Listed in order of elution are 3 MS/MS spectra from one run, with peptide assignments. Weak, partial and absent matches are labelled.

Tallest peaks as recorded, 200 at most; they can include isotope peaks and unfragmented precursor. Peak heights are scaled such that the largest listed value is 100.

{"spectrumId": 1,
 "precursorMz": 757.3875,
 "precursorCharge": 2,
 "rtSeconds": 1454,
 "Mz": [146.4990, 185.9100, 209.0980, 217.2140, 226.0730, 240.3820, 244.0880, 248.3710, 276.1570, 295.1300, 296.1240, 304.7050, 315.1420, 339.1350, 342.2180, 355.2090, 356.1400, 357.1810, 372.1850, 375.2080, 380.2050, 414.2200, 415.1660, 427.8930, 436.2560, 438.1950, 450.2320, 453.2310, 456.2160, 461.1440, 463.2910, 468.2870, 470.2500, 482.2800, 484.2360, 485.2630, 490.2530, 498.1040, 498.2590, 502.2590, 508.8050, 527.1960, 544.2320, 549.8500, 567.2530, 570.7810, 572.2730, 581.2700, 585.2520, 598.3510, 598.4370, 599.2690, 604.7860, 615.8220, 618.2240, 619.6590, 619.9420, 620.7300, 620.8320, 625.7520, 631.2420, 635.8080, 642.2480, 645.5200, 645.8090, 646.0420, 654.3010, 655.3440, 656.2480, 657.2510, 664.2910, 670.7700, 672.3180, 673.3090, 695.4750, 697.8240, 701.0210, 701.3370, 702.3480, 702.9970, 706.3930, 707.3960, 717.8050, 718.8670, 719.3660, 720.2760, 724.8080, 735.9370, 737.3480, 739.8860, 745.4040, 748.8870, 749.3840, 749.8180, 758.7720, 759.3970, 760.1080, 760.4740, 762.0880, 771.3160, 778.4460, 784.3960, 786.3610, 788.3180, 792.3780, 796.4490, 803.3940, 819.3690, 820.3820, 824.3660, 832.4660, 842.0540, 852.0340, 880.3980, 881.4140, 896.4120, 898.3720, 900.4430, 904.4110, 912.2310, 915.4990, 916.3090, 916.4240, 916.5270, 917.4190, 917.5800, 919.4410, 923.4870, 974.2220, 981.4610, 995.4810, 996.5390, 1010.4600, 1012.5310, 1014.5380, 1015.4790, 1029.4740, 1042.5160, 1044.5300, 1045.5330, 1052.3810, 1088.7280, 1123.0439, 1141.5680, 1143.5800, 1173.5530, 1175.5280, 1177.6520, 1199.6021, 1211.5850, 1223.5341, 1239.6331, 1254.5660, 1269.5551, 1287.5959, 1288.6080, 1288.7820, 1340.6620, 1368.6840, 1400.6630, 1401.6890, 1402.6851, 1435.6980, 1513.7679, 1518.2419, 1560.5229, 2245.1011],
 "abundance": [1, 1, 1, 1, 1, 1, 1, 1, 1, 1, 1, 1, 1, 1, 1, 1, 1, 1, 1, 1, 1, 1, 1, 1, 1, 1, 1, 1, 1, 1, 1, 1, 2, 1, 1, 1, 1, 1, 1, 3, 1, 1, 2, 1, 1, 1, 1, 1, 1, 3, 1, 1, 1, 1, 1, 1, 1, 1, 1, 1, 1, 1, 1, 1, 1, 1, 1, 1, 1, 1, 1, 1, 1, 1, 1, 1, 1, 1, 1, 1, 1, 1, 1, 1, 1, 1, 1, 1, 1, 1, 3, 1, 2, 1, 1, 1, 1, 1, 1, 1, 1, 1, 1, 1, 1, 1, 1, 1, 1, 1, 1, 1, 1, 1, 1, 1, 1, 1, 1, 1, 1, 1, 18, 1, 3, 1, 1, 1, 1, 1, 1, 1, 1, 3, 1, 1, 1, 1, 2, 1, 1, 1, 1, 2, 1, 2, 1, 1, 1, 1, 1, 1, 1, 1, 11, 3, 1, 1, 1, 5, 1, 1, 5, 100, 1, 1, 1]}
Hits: {"ILNEKPTTDEPEK": "99%"}
Mods: none
From protein: STE20-like serine/threonine-protein kinase (SLK, Q9H2G2)
Location: 380-392
Peak identities: 276.16 y2, 372.19 internal-NEK, 453.23 b4-17, 470.25 b4, 484.24 y4-18, 498.26 b9-17(2+), 502.26 y4, 598.35 b5, 599.27 y5-18, 748.89 precursor-17(2+), 749.38 precursor-17(2+) M+1, 778.45 b7-18, 796.45 b7, 819.37 y7, 916.42 y8, 995.48 b9-17, 1012.53 b9, 1044.53 y9, 1045.53 y9 M+1, 1141.57 b10, 1173.55 y10, 1287.60 y11, 1288.61 y11 M+1, 1400.66 y12, 1513.77 precursor

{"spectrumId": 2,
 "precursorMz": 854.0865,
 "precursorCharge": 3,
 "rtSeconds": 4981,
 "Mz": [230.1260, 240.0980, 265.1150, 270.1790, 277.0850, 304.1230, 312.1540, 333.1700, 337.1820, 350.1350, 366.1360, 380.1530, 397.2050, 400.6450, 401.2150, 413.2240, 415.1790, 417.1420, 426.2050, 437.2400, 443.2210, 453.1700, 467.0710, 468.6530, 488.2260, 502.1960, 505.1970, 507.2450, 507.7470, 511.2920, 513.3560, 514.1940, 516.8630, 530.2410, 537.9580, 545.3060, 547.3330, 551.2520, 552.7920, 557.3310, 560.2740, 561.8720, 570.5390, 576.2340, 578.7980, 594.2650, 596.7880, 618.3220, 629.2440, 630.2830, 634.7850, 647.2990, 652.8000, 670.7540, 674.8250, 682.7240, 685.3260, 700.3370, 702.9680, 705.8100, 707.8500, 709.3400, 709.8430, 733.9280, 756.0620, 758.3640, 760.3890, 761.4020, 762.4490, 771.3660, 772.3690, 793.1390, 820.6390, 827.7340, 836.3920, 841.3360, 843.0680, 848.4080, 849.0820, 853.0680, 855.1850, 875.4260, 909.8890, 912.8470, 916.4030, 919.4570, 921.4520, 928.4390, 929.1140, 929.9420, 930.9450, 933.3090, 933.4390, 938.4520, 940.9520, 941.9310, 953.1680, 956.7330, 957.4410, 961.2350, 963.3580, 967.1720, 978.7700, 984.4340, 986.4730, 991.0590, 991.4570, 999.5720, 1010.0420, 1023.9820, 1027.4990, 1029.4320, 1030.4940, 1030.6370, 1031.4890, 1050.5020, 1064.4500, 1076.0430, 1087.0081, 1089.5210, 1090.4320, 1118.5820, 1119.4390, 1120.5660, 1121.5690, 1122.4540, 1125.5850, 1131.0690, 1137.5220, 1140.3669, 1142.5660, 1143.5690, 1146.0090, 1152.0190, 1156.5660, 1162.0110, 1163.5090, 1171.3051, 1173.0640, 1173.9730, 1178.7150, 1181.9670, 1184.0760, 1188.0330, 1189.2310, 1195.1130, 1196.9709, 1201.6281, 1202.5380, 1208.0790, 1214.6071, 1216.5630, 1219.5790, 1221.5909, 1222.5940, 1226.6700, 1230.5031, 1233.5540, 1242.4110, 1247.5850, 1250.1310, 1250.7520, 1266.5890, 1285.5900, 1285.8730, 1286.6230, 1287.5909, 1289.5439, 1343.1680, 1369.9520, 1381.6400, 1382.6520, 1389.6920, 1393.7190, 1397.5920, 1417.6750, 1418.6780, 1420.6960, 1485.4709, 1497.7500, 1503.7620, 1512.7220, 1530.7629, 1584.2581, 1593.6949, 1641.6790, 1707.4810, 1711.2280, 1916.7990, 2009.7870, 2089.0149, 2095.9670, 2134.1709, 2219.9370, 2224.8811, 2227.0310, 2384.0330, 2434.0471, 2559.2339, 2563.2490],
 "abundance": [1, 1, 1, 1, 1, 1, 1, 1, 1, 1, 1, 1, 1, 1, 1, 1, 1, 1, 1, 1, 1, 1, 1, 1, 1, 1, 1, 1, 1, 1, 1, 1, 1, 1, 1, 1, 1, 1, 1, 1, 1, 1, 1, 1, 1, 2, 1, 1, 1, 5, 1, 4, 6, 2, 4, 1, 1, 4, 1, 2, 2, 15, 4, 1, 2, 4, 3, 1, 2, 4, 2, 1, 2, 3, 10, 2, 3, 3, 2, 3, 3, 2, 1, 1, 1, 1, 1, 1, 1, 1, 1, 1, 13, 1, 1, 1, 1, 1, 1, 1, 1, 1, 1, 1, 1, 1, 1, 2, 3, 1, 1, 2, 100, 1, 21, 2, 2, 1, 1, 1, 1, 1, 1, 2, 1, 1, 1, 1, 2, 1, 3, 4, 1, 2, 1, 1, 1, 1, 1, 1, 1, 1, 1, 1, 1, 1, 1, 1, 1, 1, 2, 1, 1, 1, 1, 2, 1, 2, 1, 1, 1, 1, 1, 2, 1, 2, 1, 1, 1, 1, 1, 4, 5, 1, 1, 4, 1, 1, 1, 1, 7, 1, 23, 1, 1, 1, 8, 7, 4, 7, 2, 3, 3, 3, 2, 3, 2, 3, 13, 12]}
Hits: {"SSSTGNLLDKDDLAIPPPDYGAASR": "90%"}
Mods: none
From protein: BAR/IMD domain-containing adapter protein 2 (BAIAP2, Q9UQB8)
Location: 452-476
Peak identities: 415.18 internal-DDLA, 507.25 y10-17(2+), 551.25 b11-17(2+), 630.28 b7-17, 647.30 b7, 700.34 b14-18(2+), 709.34 b14(2+), 709.84 b14(2+) M+1, 760.39 b8, 836.39 y8, 848.41 precursor-17(3+), 916.40 y9-17, 933.44 y9, 986.47 b10-17, 1030.49 y10, 1031.49 y10 M+1, 1050.50 b20(2+), 1125.59 y11-18, 1143.57 y11, 1214.61 y12, 1233.55 b12, 1417.68 b14, 1418.68 b14 M+1, 1512.72 b15-18, 1530.76 b15

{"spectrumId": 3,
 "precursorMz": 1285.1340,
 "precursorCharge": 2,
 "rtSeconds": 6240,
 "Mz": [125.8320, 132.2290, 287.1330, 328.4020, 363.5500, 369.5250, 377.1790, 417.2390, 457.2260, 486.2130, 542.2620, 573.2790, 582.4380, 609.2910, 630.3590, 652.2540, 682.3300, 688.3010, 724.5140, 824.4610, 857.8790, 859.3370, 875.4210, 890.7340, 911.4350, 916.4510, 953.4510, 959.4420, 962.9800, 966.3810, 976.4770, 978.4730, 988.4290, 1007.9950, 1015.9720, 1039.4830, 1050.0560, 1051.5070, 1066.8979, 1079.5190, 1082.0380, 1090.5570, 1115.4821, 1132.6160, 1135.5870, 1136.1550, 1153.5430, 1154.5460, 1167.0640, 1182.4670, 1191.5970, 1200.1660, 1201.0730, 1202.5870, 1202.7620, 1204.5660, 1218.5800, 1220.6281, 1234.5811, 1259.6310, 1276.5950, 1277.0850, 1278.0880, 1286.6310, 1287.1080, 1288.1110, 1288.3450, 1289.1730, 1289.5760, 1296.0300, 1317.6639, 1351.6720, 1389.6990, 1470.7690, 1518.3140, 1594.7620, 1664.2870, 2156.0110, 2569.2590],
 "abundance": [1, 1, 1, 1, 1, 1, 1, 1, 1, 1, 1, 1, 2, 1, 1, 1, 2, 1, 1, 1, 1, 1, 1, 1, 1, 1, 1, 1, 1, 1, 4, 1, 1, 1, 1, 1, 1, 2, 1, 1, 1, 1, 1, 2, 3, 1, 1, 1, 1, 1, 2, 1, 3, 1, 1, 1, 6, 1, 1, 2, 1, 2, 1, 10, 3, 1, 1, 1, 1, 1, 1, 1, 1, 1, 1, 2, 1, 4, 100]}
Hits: {"AVEIGPDQDLDVVEITENSQELR": "60%", "none of these": "40%"}
Peak identities: 417.24 y3, 682.33 b7, 875.42 y7, 959.44 y8-17, 976.48 y8, 1153.54 b11, 1154.55 b11 M+1, 1218.58 y10, 1234.58 b12-18, 1317.66 y11, 1351.67 b13, 2569.26 precursor

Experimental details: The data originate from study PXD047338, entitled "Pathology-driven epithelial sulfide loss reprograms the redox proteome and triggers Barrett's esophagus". The material is from Homo sapiens. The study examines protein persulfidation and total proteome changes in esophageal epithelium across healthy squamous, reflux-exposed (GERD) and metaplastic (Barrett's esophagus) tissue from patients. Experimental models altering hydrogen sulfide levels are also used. Conditions of this sample: material: esophageal biopsy. The enzyme used for digestion was trypsin. The data come from timsTOF Pro 2.